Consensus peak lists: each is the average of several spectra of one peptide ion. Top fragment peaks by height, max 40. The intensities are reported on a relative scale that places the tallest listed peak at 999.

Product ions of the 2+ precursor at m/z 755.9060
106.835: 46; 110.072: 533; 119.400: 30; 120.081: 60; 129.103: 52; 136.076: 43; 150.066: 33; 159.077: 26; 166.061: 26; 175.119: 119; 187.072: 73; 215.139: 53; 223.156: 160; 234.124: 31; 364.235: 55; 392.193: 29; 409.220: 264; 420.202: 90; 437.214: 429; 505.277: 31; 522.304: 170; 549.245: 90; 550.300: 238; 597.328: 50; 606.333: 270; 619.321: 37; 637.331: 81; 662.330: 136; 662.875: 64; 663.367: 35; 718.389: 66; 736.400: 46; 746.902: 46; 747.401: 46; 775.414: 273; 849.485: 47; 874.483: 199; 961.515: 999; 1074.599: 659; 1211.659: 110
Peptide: GELHLSVLIENMR, 99%
PTMs: none; Molecular formula: C65H111N19O20S; Calculated mass: 1509.7973 Da; Intensity explained: 90%; Backbone bonds with an ion: 10 of 12
Ions assigned: 110.072 = imm(H), 159.077 = a2, 175.119 = y1, 187.072 = b2, 364.235 = int LHL, 409.220 = a4, 420.202 = y3, 437.214 = b4, 522.304 = a5, 549.245 = y4, 550.300 = b5, 597.328 = y10-H2O²⁺, 606.333 = y10²⁺, 619.321 = b6-H2O, 637.331 = b6, 662.330 = y5, 662.875 = y11²⁺, 663.367 = y11²⁺ iso1, 718.389 = b7-H2O, 736.400 = b7, 746.902 = prec-H2O²⁺, 747.401 = prec-NH3²⁺, 775.414 = y6, 849.485 = b8, 874.483 = y7, 961.515 = y8, 1074.599 = y9, 1211.659 = y10

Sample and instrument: Biological source: Escherichia coli. Spectra were acquired by HCD fragmentation.